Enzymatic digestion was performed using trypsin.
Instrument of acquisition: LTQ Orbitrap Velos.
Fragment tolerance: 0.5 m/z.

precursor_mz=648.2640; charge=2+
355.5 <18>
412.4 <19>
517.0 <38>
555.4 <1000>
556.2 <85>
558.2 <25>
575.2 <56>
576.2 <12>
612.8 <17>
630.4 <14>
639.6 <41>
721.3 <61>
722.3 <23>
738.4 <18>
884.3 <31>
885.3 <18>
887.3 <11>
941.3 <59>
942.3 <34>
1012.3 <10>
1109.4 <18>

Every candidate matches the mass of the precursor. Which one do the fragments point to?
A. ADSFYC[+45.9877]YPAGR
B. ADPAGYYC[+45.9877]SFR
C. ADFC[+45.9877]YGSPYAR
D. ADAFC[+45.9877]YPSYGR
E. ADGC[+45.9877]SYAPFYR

The answer is B. Matched fragment ions of the b and y series: 3 for A, 13 for B, 4 for C, 3 for D and 3 for E.

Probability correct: 0.99
Interpreted peaks: 555.4 is y(9) 2+, 558.2 is y(4), 575.2 is b(6), 576.2 is b(6) 13C, 721.3 is y(5), 722.3 is y(5) 13C, 738.4 is b(7), 884.3 is y(6), 885.3 is y(6) 13C, 887.3 is b(8), 941.3 is y(7), 942.3 is y(7) 13C